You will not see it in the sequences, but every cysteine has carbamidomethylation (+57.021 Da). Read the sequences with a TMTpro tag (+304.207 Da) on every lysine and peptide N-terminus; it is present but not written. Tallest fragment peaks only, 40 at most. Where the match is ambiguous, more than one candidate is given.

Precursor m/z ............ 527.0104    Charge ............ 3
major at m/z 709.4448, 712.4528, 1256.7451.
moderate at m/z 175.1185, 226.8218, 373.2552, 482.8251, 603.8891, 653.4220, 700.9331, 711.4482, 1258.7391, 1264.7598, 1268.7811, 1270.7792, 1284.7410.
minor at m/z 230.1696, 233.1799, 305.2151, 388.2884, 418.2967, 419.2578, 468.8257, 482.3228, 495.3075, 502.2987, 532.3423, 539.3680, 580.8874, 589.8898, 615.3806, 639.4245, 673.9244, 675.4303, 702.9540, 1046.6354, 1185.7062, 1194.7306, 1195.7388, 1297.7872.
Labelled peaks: b5^2 = 603.8891; b3^2 = 482.8251; y1 = 175.1185; y3 = 373.2552; b6^2 = 653.4220; b4^2 = 539.3680; b1 = 419.2578; b7^2 = 702.9540; y5 = 615.3806; intact tag = 305.2151; y4 = 502.2987; y7^2 = 580.8874; b2 = 532.3423
Interpretation: NLKIEVVR, probability 0.99
Mods: only the fixed ones; Precursor error: -1.3 ppm; Intensity explained: 24%; Bonds covered: 7 of 7; Residues whose order the peaks leave open: none

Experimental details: Proteolytic enzyme: trypsin. Instrument: Orbitrap Fusion Lumos.